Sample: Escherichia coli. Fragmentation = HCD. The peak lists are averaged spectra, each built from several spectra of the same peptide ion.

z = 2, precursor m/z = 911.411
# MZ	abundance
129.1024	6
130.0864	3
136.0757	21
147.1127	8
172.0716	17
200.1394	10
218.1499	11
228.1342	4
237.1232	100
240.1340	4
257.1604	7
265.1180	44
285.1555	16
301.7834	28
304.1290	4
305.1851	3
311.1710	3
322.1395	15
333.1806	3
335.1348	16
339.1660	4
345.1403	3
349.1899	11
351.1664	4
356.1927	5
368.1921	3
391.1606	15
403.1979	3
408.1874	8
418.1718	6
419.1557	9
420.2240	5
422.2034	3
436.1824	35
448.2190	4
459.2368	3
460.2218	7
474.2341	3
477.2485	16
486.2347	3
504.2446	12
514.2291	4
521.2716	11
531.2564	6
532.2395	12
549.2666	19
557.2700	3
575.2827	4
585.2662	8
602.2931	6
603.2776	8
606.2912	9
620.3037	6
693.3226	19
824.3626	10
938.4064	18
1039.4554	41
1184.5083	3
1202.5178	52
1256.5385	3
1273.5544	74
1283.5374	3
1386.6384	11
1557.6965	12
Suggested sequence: TYGNIAYTNMSEQMAK, probability 0.99
PTMs: none
Chemical formula: C77H120N20O27S2
Explained intensity: 85%
Protein: Uncharacterized protein YahG (yahG, P77221)
Location: 174-189
Order not shown by the fragments: T1-Y2
Peak labels: 129.1024 -> y1-H2O, 130.0864 -> y1-NH3, 136.0757 -> Y immonium, 147.1127 -> y1, 172.0716 -> int(GN), 200.1394 -> y2-H2O, 218.1499 -> y2, 228.1342 -> int(NI), 237.1232 -> a2, 265.1180 -> b2, 285.1555 -> int(GNI), 304.1290 -> b3-H2O, 322.1395 -> b3, 335.1348 -> int(YGN), 345.1403 -> int(SEQ), 349.1899 -> y3, 356.1927 -> int(GNIA), 408.1874 -> a4, 418.1718 -> b4-H2O, 419.1557 -> b4-NH3, 436.1824 -> b4, 448.2190 -> int(YGNI), 459.2368 -> y4-H2O, 460.2218 -> y4-NH3, 477.2485 -> y4, 521.2716 -> a5, 531.2564 -> b5-H2O, 532.2395 -> b5-NH3, 549.2666 -> b5, 602.2931 -> b6-H2O, 603.2776 -> b6-NH3, 606.2912 -> y5, 620.3037 -> b6, 693.3226 -> y6, 824.3626 -> y7, 938.4064 -> y8, 1039.4554 -> y9, 1184.5083 -> y10-H2O, 1202.5178 -> y10, 1256.5385 -> y11-NH3, 1273.5544 -> y11, 1386.6384 -> y12, 1557.6965 -> y14